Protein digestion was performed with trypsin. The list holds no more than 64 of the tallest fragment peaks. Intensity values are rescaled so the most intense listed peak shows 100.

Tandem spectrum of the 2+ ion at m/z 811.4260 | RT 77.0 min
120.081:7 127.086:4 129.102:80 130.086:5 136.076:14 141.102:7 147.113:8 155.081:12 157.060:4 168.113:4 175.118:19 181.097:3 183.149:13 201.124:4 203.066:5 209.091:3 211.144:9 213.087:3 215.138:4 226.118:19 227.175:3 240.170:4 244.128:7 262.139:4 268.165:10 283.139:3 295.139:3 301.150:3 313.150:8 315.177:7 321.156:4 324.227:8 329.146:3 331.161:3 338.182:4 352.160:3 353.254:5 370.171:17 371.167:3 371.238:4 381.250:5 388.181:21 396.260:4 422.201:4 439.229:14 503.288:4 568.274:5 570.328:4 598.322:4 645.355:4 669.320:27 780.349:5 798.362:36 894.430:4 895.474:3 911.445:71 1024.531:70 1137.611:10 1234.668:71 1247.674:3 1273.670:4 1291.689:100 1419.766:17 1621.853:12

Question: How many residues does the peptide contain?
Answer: The peptide is 14 residues long.

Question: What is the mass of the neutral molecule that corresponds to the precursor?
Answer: By the relation M = (m/z − 1.00728) × 2, M is 1620.837 Da.

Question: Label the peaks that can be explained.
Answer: 127.086 internal GP-CO | 136.076 imm. Y | 155.081 internal GP | 175.118 y1 | 183.149 internal PI-CO | 203.066 b2 | 211.144 internal PI | 227.175 internal IL | 244.128 internal DK | 268.165 internal GPI | 301.150 internal DKG | 313.150 b3-H2O | 321.156 y2-NH3 | 324.227 internal PIL | 331.161 b3 | 338.182 y2 | 370.171 b4-H2O | 381.250 internal GPIL | 388.181 b4 | 396.260 internal KGPI | 422.201 y3-NH3 | 439.229 y3 | 568.274 y4 | 570.328 a6 | 598.322 b6 | 669.320 y5 | 780.349 y6-H2O | 798.362 y6 | 911.445 y7 | 1024.531 y8 | 1137.611 y9 | 1234.668 y10 | 1273.670 y11-H2O | 1291.689 y11

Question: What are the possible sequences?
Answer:
1. SDKGPILLETETYR (99%)

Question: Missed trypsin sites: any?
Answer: Total missed: 1 (after K3).

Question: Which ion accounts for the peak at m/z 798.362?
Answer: The m/z 798.362 peak is y6, meaning the last 6 residues (ETETYR), charge 1+.